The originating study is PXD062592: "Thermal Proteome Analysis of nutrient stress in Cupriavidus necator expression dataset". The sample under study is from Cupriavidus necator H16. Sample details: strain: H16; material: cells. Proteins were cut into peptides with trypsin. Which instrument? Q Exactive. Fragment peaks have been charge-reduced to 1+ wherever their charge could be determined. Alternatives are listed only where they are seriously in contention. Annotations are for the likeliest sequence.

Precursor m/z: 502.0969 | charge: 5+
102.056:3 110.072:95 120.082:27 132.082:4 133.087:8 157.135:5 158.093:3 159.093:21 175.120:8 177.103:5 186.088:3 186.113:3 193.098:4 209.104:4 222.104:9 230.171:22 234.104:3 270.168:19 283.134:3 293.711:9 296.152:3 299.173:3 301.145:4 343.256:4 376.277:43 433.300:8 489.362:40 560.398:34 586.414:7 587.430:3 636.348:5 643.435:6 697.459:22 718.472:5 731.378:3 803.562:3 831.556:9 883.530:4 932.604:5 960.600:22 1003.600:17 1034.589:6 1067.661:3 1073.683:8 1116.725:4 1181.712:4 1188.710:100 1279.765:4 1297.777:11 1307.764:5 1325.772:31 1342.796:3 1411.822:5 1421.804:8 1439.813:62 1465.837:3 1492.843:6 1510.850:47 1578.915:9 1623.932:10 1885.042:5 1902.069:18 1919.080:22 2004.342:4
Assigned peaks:
- 376.277: y1
- 489.362: y2
- 560.398: y3
- 697.459: y4
- 883.530: y5
- 1067.661: y7
- 1181.712: y8
- 587.430: b1
- 718.472: b2
- 831.556: b3
- 960.600: b4
- 1073.683: b5
- 1188.710: b6
- 1325.772: b7
- 1439.813: b8
- 1510.850: b9
- 1623.932: b10
- 1307.764: b7-H2O
- 1421.804: b8-H2O
- 1492.843: b9-H2O
- 803.562: a3
- 932.604: a4
- 1297.777: a7
- 1411.822: a8
- 158.093: int. NA-CO
- 186.088: int. NA
- 209.104: int. HA
- 299.173: int. NAL
- 102.056: imm. E
- 110.072: imm. H
- 159.093: imm. W
- 230.171: tag ion
Sequence: [TMT6plex]-K[TMT6plex]MIELDHNALWHALK[TMT6plex]
Probability correct: 0.99
PTMs: a TMT 6/10/11-plex tag on the N-terminus, a TMT 6/10/11-plex tag on K1 and a TMT 6/10/11-plex tag on K15
Error: -0.7 ppm
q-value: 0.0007
Taxon: Cupriavidus necator
Measured neutral mass: 2505.448 Da
Cleavage: one end was not made by the enzyme
Order taken from the database: none